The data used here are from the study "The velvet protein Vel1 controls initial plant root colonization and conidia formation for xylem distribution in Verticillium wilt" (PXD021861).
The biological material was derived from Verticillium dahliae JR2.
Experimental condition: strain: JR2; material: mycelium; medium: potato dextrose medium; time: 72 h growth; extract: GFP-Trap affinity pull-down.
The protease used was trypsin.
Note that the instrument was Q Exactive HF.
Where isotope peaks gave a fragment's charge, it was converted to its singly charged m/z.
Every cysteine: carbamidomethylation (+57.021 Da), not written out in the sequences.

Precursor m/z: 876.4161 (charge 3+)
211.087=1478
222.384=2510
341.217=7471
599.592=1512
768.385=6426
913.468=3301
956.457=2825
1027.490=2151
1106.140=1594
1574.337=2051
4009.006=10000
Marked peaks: 341.217 y3; 768.385 y7; 956.457 y9; 1027.490 y10; 913.468 b9
Proposed peptide: KPTTPEASTPSEASSEASTPSENPPK [tentative, 60%]
Observed mass: 2626.226 Da